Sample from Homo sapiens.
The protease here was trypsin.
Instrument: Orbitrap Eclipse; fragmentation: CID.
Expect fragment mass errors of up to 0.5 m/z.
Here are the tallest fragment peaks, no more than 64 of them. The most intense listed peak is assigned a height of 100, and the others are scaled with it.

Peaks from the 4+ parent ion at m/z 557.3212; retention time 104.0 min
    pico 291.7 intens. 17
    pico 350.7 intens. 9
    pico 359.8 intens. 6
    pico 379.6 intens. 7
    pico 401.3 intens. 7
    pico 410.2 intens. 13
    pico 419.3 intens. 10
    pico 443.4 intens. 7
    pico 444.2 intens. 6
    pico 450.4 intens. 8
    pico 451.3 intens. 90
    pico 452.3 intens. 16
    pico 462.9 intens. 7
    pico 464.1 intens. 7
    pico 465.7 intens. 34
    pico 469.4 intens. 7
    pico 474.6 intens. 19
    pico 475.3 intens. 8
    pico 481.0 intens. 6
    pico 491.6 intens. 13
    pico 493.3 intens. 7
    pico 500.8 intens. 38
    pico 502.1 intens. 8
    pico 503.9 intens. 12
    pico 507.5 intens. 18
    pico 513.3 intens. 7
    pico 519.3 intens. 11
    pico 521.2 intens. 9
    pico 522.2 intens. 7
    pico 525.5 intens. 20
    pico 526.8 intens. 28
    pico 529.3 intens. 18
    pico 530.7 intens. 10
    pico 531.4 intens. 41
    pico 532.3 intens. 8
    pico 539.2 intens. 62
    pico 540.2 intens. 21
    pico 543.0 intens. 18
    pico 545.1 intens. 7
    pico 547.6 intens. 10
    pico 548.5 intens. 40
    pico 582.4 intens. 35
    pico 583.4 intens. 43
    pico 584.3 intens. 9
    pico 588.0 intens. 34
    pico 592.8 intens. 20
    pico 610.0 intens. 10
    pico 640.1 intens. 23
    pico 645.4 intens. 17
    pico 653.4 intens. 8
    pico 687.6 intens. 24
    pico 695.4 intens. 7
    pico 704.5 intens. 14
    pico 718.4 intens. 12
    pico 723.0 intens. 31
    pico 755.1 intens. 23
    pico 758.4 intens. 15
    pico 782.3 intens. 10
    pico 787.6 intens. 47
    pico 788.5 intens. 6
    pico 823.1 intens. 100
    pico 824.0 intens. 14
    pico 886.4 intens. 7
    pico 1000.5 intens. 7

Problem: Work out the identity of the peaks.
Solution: y1 +K[TMTpro] 451.3; y2 +M 582.4; y2(2+) 291.7; y3 +A 653.4; y4 +E 782.3; y6(2+) +AA 462.9; y7(2+) +Q 526.8; y8(2+) +I 583.4; y9(2+) +L 640.1; y10(2+) +E 704.5; y11(2+) +T 755.1; b5 718.4; b8(2+) +TEL 531.4; b9(2+) +I 588.0; b11(2+) +QA 687.6; b12(2+) +A 723.0; b13(2+) +E 787.6; b14(2+) +A 823.1; y10-18(2+) 695.4; y1+i 452.3

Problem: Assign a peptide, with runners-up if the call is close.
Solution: [TMTpro]-VAGSVTELIQAAEAMK[TMTpro] - 0.99

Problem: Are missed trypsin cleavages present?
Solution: Missed cleavages: none.

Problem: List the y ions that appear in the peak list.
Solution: y1, y2, y3, y4, y6, y7, y8, y9, y10 and y11.

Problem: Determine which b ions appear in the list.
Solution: b5, b8, b9, b11, b12, b13 and b14.